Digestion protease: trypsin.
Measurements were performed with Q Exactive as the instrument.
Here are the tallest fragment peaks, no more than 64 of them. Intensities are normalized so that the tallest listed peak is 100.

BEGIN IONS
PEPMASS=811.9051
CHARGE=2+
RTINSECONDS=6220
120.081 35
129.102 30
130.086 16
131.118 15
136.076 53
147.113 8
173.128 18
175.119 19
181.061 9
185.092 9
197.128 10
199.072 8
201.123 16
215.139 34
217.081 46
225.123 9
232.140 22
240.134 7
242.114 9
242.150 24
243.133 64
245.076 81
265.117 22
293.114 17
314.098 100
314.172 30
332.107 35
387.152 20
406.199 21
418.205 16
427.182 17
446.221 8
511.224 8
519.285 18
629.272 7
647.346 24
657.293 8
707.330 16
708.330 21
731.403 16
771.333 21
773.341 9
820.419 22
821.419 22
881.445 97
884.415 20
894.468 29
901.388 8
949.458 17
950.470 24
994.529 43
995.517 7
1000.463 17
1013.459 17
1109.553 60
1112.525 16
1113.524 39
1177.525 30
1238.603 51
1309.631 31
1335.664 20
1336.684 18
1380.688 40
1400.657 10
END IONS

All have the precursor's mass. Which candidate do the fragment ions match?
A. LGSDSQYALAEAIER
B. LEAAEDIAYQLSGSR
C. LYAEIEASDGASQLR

It is B, LEAAEDIAYQLSGSR.

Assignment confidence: very strong, 99%
Peak assignments:
ion	m/z
imm Y	136.076
y1	175.119
a2	215.139
b2-H2O	225.123
b2	243.133
b3	314.172
int AAED	387.152
y4	406.199
y5	519.285
b6	629.272
y6	647.346
y8	881.445
y9	994.529
y10	1109.553
y11	1238.603
y12	1309.631
y13	1380.688